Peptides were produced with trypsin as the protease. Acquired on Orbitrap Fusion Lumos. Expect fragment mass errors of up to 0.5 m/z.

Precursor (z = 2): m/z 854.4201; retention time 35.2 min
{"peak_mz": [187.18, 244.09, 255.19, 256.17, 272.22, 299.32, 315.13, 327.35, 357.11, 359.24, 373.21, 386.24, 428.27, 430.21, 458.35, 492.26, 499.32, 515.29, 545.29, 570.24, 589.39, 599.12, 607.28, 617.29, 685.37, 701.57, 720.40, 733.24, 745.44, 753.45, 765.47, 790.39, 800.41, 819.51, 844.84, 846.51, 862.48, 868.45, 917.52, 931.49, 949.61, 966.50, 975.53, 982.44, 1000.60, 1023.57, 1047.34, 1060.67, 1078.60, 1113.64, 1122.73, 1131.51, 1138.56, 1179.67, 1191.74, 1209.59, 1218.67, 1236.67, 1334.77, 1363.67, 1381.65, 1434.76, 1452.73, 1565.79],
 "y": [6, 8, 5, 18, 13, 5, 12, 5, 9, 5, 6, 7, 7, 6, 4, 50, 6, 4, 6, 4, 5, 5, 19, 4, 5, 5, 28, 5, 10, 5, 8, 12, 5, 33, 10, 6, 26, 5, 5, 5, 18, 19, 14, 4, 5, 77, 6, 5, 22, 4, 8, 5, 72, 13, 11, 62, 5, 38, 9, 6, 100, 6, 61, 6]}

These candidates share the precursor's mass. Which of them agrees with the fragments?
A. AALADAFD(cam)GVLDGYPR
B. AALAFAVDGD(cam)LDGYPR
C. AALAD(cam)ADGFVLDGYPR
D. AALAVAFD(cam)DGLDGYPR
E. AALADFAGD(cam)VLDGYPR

C. Counting the matched b and y ions gives 10 for A, 12 for B, 17 for C, 10 for D and 11 for E.

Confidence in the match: high
Peaks accounted for: 272.22 y2; 492.26 y4; 607.28 y5; 720.40 y6; 819.51 y7; 966.50 y8; 1023.57 y9; 1138.56 y10; 1209.59 y11; 1381.65 y12; 1452.73 y13; 1565.79 y14; 256.17 b3; 327.35 b4; 499.32 b5; 570.24 b6; 685.37 b7; 255.19 y2-NH3; 589.39 y5-H2O; 1363.67 y12-H2O; 1434.76 y13-H2O; 299.32 a4